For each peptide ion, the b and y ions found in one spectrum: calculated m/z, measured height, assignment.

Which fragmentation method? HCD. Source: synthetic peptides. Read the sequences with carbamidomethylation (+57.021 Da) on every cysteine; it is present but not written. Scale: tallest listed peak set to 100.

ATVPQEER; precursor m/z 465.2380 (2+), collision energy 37
757.384  9 "y6" / 658.315  100 "y5" / 561.263  22 "y4"
433.204  10 "y3" / 329.661  36 "y5 2+" / 304.162  16 "y2"
175.119  13 "y1" / 173.092  12 "b2"

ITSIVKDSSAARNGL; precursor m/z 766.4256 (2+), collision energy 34
1317.712  14 "y13" / 1117.596  66 "y11" / 1018.528  100 "y10"
890.433  91 "y9" / 775.406  76 "y8" / 709.884  28 "y14 2+"
688.374  15 "y7" / 659.360  20 "y13 2+" / 601.342  9 "y6"
559.302  13 "y11 2+" / 509.767  15 "y10 2+" / 415.255  11 "b4"
302.171  29 "b3" / 215.139  20 "b2" / 132.102  6 "y1"

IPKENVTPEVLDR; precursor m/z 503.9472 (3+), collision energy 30
1171.595  3 "y10" / 879.493  4 "b8" / 829.441  6 "y7"
782.441  10 "b7" / 728.394  100 "y6" / 698.875  12 "y12 2+"
681.393  12 "b6" / 668.361  2 "b12 2+" / 650.349  3 "y11 2+"
631.341  16 "y5" / 582.325  5 "b5" / 502.298  24 "y4"
415.224  3 "y7 2+" / 403.230  10 "y3" / 391.724  2 "b7 2+"
364.701  39 "y6 2+" / 341.200  2 "b6 2+" / 290.146  2 "y2"
211.144  2 "b2" / 175.119  14 "y1"

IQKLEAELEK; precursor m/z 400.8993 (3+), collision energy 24
831.446  58 "y7" / 812.451  8 "b7" / 718.362  38 "y6"
589.319  46 "y5" / 544.303  100 "y9 2+" / 518.282  21 "y4"
480.274  92 "y8 2+" / 406.729  4 "b7 2+" / 389.239  29 "y3"
370.245  8 "b3" / 342.208  4 "b6 2+" / 276.155  12 "y2"
242.150  12 "b2" / 147.113  29 "y1"

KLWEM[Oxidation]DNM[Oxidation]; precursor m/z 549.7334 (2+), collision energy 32
933.413  30 "b7" / 819.371  55 "b6" / 704.344  30 "b5"
557.308  36 "b4" / 542.159  9 "y4" / 428.266  72 "b3"
395.123  12 "y3" / 352.675  7 "b5 2+" / 280.096  28 "y2"
242.186  45 "b2" / 166.053  100 "y1"